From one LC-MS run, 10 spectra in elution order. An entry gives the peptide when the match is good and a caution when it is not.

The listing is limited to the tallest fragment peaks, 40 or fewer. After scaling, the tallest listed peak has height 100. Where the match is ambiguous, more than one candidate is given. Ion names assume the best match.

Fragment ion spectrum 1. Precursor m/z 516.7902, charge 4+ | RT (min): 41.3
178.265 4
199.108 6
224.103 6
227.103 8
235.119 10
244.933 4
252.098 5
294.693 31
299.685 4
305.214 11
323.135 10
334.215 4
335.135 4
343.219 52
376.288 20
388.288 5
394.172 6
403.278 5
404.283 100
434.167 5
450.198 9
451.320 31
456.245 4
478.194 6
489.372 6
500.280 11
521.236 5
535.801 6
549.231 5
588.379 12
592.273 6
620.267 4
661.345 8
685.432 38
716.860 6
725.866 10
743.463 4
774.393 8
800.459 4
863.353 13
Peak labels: 451.320 -> y1; 588.379 -> y2; 294.693 -> y2^2; 685.432 -> y3; 343.219 -> y3^2; 800.459 -> y4; 500.280 -> y6^2; 535.801 -> y7^2; 661.345 -> y10^2; 725.866 -> y11^2; 774.393 -> y12^2; 404.283 -> b1; 743.463 -> b4; 456.245 -> y5-NH3^2; 716.860 -> y11-H2O^2; 376.288 -> a1; 489.372 -> a2; 199.108 -> internal PE-CO; 227.103 -> internal PE; 235.119 -> internal PH; 252.098 -> internal N(-nh3)GP; 323.135 -> internal N(-nh3)GPA; 478.194 -> internal PEN(-nh3)GP; 549.231 -> internal PEN(-nh3)GPA; 305.214 -> tag ion
Likeliest peptide: (tmtpro)-VIPEN(-nh3)GPAAQDPHK(tmtpro)
Chance of being right: 0.70
Lower-ranked matches: none in contention

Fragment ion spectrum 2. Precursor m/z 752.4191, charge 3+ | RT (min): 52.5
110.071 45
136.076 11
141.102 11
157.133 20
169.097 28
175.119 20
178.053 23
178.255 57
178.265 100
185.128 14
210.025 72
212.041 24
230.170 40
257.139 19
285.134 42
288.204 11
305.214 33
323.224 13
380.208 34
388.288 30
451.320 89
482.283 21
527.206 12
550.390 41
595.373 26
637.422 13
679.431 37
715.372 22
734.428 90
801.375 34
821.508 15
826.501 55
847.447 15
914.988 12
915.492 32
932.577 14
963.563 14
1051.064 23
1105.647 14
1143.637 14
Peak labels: 451.320 -> y1; 550.390 -> y2; 679.431 -> y3; 826.501 -> y4; 963.563 -> y5; 482.283 -> y5^2; 185.128 -> b2; 715.372 -> b10^2; 157.133 -> a2; 110.071 -> Imm-H; 305.214 -> tag ion
Likeliest peptide: AISPDK(tmtpro)DNFHFEVK(tmtpro)
Chance of being right: 0.90
Lower-ranked matches: none in contention
Mods: a TMTpro tag on K6 and a TMTpro tag on K14; Theoretical neutral mass: 2254.2243 Da; Explained intensity: 32%; Protein match: NAD(P) transhydrogenase, mitochondrial (Nnt, Q61941)

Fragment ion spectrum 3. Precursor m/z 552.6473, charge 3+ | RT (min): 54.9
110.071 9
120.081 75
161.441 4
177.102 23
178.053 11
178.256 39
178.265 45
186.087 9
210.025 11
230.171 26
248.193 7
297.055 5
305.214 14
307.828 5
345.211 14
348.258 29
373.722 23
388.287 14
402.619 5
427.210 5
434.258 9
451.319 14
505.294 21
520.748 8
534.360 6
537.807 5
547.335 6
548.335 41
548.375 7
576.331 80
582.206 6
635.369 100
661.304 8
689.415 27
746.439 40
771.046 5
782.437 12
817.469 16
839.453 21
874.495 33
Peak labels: 451.319 -> y1; 548.335 -> y2; 635.369 -> y3; 782.437 -> y4; 839.453 -> y5; 434.258 -> b1; 505.294 -> b2; 576.331 -> b3; 689.415 -> b4; 746.439 -> b5; 817.469 -> b6; 874.495 -> b7; 186.087 -> internal GAG; 120.081 -> Imm-F; 305.214 -> tag ion
Likeliest peptide: (tmtpro)-EAALGAGFSD(-h2o)K(tmtpro)
Chance of being right: 0.90
Lower-ranked matches: none in contention
Mods: a TMTpro tag on the N-terminus, dehydration on D10 and a TMTpro tag on K11; Theoretical neutral mass: 1654.9176 Da; Explained intensity: 61%; Protein match: Trifunctional enzyme subunit beta, mitochondrial (Hadhb, Q99JY0)

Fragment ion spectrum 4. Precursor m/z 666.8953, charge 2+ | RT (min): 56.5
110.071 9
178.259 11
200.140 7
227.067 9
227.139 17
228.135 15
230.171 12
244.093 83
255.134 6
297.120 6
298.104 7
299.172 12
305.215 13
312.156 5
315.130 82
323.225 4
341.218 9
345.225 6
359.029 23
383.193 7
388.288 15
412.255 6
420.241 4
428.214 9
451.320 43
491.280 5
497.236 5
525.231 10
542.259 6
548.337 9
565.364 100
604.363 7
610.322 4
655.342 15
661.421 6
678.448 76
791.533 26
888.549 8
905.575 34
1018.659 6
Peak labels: 451.320 -> y1; 565.364 -> y2; 678.448 -> y3; 791.533 -> y4; 905.575 -> y5; 1018.659 -> y6; 244.093 -> b2; 315.130 -> b3; 428.214 -> b4; 542.259 -> b5; 655.342 -> b6; 548.337 -> y2-NH3; 661.421 -> y3-NH3; 888.549 -> y5-NH3; 227.067 -> b2-NH3; 297.120 -> b3-H2O; 298.104 -> b3-NH3; 525.231 -> b5-NH3; 200.140 -> internal LN-CO; 228.135 -> internal LN; 299.172 -> internal ALN; 341.218 -> internal LNL; 412.255 -> internal ALNL; 305.215 -> tag ion
Likeliest peptide: DQALNLLNK(tmtpro)
Chance of being right: 0.99
Lower-ranked matches: none in contention
Mods: a TMTpro tag on K9; Theoretical neutral mass: 1331.7734 Da; Explained intensity: 81%; Protein match: Protein unc-45 homolog B (Unc45b, Q8CGY6)

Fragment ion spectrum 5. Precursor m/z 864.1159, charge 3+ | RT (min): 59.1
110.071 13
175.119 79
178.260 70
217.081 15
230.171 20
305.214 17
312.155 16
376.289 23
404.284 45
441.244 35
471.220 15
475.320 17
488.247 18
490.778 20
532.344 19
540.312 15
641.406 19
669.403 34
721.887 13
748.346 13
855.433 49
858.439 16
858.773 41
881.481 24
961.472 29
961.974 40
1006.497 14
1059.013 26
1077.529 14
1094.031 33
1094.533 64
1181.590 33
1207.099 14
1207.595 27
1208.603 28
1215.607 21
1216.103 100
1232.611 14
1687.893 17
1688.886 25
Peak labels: no ion series assigned
Likeliest peptide: no confident match

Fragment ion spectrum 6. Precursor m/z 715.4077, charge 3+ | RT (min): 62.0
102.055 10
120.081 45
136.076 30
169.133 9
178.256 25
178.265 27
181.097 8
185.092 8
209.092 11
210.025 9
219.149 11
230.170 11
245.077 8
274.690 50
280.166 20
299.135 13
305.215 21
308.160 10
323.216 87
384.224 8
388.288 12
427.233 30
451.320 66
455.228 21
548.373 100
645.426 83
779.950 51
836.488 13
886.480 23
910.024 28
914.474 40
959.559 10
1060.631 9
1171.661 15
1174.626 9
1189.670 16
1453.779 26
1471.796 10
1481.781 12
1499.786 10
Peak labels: 451.320 -> y1; 548.373 -> y2; 274.690 -> y2^2; 645.426 -> y3; 323.216 -> y3^2; 779.950 -> y11^2; 836.488 -> y12^2; 910.024 -> y13^2; 959.559 -> y14^2; 1499.786 -> b13; 209.092 -> b2-H2O; 308.160 -> b3-H2O; 455.228 -> b4-H2O; 1189.670 -> b11-H2O; 1481.781 -> b13-H2O; 102.055 -> a1; 1471.796 -> a13; 120.081 -> Imm-F; 136.076 -> Imm-Y; 305.215 -> tag ion
Likeliest peptide: EPVFIPRPGITYEPPK(tmtpro)
Chance of being right: 0.90
Lower-ranked matches: none in contention
Mods: a TMTpro tag on K16; Theoretical neutral mass: 2143.2002 Da; Explained intensity: 68%; Protein match: Myosin-binding protein C, cardiac-type (Mybpc3, O70468)

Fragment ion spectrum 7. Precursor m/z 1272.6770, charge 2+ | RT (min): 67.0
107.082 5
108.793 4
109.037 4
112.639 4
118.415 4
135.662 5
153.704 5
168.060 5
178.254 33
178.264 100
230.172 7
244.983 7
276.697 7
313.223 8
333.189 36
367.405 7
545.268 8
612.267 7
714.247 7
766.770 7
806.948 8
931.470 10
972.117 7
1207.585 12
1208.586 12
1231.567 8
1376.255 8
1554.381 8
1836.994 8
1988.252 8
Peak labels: 333.189 -> y3; 545.268 -> y5; 931.470 -> y8; 1207.585 -> y10; 806.948 -> b8^2; 1208.586 -> y10 M+1
Likeliest peptide: (tmtpro)-NLK(tmtpro)QEDFELLC(cam)PDGTR isolated at M+1
Chance of being right: 0.85
Lower-ranked matches: none in contention
Mods: a TMTpro tag on the N-terminus, a TMTpro tag on K3 and carbamidomethylation on C11; Theoretical neutral mass: 2542.3347 Da; Explained intensity: 24%

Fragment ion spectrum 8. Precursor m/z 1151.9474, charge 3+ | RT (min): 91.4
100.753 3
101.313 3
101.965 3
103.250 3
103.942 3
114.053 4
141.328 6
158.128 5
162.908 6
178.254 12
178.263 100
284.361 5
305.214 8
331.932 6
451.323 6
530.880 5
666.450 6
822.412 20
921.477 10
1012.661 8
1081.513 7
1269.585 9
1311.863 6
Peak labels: 451.323 -> y1; 1012.661 -> y3; 1311.863 -> y6; 822.412 -> b5; 921.477 -> b6; 1081.513 -> b7; 1269.585 -> b9; 305.214 -> tag ion
Likeliest peptide: (tmtpro)-GTC(cam)AQVC(cam)STPQFEELESVLK(tmtpro)EK(tmtpro) isolated at M+1
Chance of being right: 0.90
Lower-ranked matches: none in contention
Mods: a TMTpro tag on the N-terminus, carbamidomethylation on C3, carbamidomethylation on C7, a TMTpro tag on K20 and a TMTpro tag on K22; Theoretical neutral mass: 3451.8149 Da; Explained intensity: 30%

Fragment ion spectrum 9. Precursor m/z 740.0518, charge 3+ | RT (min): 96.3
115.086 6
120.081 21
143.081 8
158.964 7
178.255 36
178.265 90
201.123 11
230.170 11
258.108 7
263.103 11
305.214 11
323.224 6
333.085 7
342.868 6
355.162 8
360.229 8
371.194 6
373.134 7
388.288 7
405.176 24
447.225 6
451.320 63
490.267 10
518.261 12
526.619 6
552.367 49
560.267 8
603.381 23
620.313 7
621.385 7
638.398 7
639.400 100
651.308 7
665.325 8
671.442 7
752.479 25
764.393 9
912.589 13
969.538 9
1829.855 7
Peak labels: 451.320 -> y1; 552.367 -> y2; 639.400 -> y3; 752.479 -> y4; 969.538 -> y6; 143.081 -> b2; 405.176 -> b4; 518.261 -> b5; 665.325 -> b6; 764.393 -> b7; 621.385 -> y3-H2O; 115.086 -> a2; 490.267 -> a5; 201.123 -> internal IS; 258.108 -> internal GAE; 263.103 -> internal FD; 333.085 -> internal DGC(cam); 360.229 -> internal IFV; 371.194 -> internal LGAE; 373.134 -> internal GAED; 447.225 -> internal AFDI; 120.081 -> Imm-F; 305.214 -> tag ion
Likeliest peptide: AAFDIFVLGAEDGC(cam)ISTK(tmtpro)
Chance of being right: 0.99
Lower-ranked matches: none in contention
Mods: carbamidomethylation on C14 and a TMTpro tag on K18; Theoretical neutral mass: 2217.1312 Da; Explained intensity: 63%; Protein match: Troponin C, slow skeletal and cardiac muscles (Tnnc1, P19123)

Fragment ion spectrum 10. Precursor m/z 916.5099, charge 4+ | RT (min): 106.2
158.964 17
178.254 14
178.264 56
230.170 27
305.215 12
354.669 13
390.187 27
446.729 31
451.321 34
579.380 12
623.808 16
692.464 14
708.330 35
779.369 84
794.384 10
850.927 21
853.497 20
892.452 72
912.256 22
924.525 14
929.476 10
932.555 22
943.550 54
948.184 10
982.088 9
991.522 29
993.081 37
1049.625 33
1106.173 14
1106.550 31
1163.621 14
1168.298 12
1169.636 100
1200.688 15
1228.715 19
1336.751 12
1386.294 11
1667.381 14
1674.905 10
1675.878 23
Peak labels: 451.321 -> y1; 579.380 -> y2; 692.464 -> y3; 943.550 -> y11^2; 993.081 -> y12^2; 1049.625 -> y13^2; 1106.173 -> y14^2; 1228.715 -> y17^2; 1336.751 -> y19^2; 1386.294 -> y20^2; 924.525 -> y20^3; 708.330 -> b4; 779.369 -> b5; 892.452 -> b6; 991.522 -> b7; 1106.550 -> b8; 912.256 -> parent-NH3^4; 305.215 -> tag ion
Likeliest peptide: (tmtpro)-GGC(cam)EAIVDTGTSLLVGPVEEVK(tmtpro)ELQK(tmtpro) + a sodium ion in place of a proton (+21.982 Da) (site open)
Chance of being right: 0.90
Lower-ranked matches: none in contention

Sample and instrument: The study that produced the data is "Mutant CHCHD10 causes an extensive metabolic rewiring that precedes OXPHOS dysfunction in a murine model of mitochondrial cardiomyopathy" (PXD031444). The origin of the sample is Mus musculus. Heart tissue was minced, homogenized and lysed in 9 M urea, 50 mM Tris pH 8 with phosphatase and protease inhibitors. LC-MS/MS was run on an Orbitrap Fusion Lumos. Sample details: material: heart. Protease: trypsin. Instrument: Orbitrap Fusion Lumos (fragmentation by HCD).